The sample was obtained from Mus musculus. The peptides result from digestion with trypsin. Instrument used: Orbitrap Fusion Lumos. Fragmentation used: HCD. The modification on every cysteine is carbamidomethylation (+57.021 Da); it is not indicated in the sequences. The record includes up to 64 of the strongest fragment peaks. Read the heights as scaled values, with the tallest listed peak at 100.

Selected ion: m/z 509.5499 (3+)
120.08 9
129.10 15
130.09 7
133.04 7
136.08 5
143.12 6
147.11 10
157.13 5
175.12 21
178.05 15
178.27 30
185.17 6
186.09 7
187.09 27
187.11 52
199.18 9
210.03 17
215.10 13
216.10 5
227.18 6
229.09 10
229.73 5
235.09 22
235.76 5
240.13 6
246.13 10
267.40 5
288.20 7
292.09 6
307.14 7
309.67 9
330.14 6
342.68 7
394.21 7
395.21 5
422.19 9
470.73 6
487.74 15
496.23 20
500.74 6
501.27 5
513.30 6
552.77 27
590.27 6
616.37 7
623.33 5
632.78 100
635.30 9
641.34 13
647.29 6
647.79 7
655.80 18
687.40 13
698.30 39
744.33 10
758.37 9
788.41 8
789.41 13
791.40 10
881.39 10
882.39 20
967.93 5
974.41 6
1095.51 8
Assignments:
175.12	y1 +R
309.67	y5 2+
496.23	y8 2+ +EED
552.77	y9 2+ +L
632.78	y10 2+ +C
422.19	y10 3+
698.30	y11 2+ +M
974.41	y8-NH3
235.09	a2
133.04	immonium C(cam)
Ranked matches:
#1 MMCLEEDASERR, probability 99%
Modifications: only the fixed ones | Cleavages seen: 6 of 11 | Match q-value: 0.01 | Taxon: Mus musculus | Precursor neutral mass: 1525.628 Da | Residues the ladder does not order: E5-D7, A8-R11